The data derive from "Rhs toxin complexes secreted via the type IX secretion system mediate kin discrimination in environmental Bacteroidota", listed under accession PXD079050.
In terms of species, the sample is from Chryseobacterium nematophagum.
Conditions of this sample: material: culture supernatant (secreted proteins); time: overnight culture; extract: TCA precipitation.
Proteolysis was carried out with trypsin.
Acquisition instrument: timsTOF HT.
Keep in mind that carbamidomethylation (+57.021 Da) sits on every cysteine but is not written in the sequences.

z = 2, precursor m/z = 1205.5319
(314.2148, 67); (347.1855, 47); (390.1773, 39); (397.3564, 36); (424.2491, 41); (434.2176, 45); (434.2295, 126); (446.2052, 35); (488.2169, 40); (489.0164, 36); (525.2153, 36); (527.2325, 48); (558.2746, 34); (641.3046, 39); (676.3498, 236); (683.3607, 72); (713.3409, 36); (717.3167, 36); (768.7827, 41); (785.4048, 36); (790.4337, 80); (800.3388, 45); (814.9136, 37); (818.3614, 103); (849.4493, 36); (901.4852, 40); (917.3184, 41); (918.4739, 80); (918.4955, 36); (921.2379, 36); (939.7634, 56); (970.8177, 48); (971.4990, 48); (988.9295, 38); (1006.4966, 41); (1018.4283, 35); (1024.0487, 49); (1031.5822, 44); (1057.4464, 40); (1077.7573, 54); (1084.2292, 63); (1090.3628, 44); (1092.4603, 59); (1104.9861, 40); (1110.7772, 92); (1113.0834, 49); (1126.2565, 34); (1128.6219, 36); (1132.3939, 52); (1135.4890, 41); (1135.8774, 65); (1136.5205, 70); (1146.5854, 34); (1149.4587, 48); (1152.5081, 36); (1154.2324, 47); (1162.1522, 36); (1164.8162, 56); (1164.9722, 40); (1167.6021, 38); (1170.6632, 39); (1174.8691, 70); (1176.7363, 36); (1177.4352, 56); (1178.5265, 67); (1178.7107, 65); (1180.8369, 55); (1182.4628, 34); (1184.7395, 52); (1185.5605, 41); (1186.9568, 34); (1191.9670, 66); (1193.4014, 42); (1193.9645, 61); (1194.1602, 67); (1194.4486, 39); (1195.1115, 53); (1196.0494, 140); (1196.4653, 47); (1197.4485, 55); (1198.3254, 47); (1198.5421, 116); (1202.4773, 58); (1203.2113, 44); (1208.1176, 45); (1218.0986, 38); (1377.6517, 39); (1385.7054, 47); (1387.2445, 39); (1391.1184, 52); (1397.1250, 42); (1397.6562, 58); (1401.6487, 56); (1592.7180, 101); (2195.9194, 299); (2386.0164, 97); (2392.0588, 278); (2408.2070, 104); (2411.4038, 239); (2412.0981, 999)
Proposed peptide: TIVEDEMSEDDDLEIEISEAK
Match probability: 90%
Modifications: none | Monoisotopic mass: 2409.0629 Da | Precursor mass error: -5.6 ppm | Bond coverage: 8 of 20 | Protein: Transcription termination/antitermination protein NusA (nusA, A0A3M7LHM1) | Order not fixed by the main ion series: T1-I2, V3-D5, E6-M7, S8-D10, D12-L13, E14-I15, E16-I17, S18-K21
Peak annotations: 434.2295 y(4) | 558.2746 b(5) | 676.3498 y(6) | 800.3388 b(7)-H2O | 818.3614 b(7) | 918.4739 y(8) | 1146.5854 y(10) | 1149.4587 b(10) | 1592.7180 y(14) | 2195.9194 y(19)